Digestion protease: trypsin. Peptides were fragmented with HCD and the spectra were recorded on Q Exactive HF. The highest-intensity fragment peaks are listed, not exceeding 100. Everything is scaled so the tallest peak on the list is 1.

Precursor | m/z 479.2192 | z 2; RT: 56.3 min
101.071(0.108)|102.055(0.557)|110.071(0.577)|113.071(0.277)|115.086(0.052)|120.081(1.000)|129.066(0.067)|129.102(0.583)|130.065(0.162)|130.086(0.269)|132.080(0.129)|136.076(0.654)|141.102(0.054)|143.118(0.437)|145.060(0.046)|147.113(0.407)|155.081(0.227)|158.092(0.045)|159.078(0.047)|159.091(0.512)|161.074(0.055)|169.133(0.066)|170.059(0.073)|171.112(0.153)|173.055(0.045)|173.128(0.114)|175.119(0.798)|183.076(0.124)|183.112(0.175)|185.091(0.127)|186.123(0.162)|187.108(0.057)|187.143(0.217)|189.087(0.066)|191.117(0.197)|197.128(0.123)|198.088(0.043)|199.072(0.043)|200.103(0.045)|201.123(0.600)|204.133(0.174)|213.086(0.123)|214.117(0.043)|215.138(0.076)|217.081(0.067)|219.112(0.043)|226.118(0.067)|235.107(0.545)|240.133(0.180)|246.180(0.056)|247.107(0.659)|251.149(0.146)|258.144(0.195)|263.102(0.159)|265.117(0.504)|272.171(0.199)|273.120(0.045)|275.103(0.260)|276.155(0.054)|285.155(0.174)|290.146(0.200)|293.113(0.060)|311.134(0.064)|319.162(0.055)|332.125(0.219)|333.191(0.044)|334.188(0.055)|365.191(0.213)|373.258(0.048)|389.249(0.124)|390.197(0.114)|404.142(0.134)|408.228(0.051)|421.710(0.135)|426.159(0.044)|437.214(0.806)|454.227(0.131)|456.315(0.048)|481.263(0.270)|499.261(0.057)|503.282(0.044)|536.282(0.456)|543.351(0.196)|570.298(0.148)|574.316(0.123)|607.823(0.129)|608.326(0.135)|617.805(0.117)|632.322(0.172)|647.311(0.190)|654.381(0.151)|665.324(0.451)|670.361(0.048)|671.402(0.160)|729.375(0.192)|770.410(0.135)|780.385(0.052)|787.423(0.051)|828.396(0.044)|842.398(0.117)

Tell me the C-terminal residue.
Arginine, i.e. R.

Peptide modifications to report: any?
None.

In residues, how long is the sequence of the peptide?
Number of residues: 7.

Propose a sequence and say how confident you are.
EYEVFDR
How sure: very strong, 99%

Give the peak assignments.
m/z 175.119: y(1)
m/z 290.146: y(2)
m/z 437.214: y(3)
m/z 536.282: y(4)
m/z 665.324: y(5)
m/z 293.113: b(2)
m/z 158.092: y(1)-NH3
m/z 273.120: y(2)-NH3
m/z 647.311: y(5)-H2O
m/z 275.103: b(2)-H2O
m/z 404.142: b(3)-H2O
m/z 102.055: a(1)
m/z 265.117: a(2)
m/z 120.081: F immonium
m/z 136.076: Y immonium

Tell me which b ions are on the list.
b2.

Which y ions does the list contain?
y1, y2, y3, y4 and y5.